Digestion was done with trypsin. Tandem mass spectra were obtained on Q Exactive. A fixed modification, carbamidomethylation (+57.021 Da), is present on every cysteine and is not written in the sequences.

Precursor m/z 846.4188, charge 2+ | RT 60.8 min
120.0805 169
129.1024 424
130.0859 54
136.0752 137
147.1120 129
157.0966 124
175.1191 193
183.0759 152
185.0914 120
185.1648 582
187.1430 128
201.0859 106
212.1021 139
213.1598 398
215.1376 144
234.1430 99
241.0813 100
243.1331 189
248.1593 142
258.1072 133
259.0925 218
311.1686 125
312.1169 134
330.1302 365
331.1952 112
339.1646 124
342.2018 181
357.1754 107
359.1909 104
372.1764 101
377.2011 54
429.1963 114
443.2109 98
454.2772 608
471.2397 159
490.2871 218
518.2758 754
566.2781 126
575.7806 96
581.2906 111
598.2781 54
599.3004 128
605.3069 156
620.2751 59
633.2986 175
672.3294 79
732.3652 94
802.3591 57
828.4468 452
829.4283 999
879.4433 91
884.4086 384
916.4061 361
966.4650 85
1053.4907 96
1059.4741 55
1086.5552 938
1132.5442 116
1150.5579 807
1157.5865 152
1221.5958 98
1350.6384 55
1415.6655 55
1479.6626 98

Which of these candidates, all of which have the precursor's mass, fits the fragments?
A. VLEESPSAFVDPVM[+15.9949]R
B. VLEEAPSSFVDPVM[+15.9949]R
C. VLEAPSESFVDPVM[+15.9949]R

Candidate B: VLEEAPSSFVDPVM[+15.9949]R. Counting the matched b and y ions gives 11 for A, 15 for B and 10 for C.

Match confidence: secure
Ion assignments: 1086.56 y_10-CH4SO; 1150.56 y_10; 518.28 y_4; 454.28 y_4-CH4SO; 185.16 a_2; 213.16 b_2; 330.13 int. EEA; 175.12 y_1; 342.20 b_3; 633.30 y_5; 120.08 F immonium; 471.24 b_4; 1157.59 y_11-CH4SO; 312.12 int. EEA-H2O; 1132.54 y_10-H2O; 372.18 int. LEE; 1221.60 y_11; 1479.66 y_13; 443.21 int. LEEA; 575.78 y_10(2+); 1053.49 y_9; 732.37 y_6; 879.44 y_7; 966.47 y_8; 1350.64 y_12